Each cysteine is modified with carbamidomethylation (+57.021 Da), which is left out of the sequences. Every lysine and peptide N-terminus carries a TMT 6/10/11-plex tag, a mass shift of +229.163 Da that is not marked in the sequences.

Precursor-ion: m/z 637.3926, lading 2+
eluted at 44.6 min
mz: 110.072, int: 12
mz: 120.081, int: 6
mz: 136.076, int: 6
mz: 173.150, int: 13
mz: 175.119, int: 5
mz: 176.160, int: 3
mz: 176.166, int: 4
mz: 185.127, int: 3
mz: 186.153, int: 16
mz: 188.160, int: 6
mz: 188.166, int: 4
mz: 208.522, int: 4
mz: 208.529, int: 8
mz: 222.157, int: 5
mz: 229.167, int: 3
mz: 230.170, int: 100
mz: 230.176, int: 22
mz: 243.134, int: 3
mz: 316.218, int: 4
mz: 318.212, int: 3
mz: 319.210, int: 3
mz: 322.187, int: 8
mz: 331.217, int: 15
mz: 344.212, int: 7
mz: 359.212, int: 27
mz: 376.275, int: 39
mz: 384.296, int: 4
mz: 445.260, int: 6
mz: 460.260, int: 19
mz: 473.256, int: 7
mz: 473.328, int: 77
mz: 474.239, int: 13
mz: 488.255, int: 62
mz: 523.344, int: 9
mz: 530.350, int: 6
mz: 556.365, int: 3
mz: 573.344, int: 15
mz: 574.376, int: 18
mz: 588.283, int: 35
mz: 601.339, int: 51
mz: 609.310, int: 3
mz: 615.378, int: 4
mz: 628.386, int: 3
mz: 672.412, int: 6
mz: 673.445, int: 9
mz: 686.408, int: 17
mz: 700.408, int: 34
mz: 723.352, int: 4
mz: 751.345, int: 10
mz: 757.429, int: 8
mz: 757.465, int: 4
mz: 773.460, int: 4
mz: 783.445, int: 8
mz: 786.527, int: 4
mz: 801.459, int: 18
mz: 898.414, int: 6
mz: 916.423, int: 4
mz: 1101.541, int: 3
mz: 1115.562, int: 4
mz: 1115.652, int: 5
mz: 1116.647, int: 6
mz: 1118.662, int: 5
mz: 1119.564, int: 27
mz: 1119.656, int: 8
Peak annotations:
y1+ +K 376.275
y2+ +P 473.328
y3+ +T 574.376
y4+ +V 673.445
y5+ +I 786.527
b1+ +E 359.212
b2+ +E 488.255
b3+ +I 601.339
b4+ +V 700.408
b5+ +T 801.459
y3-H2O+ 556.365
b5-H2O+ 783.445
a1+ 331.217
a2+ 460.260
a3+ 573.344
a4+ 672.412
a5+ 773.460
precursor-H2O++ 628.386
int. EI 243.134
intact tag 230.170
ID: EEIVTPK
How sure: 99%
Mods: only the fixed ones; Calculated mass: 1272.7695 Da; Cleavages seen: 6 of 6; Protein match: Cyclin-dependent kinase 12 (CDK12, Q9NYV4); Observed mass: 1272.771 Da; Stretches of unproven order: none

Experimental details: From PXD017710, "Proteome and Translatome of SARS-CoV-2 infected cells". Organism of origin: Homo sapiens. Conditions of this sample: run type: fraction series; material: cells; fraction: 3. Proteins were cut into peptides with trypsin. The instrument was Q Exactive HF, and the fragmentation method was HCD.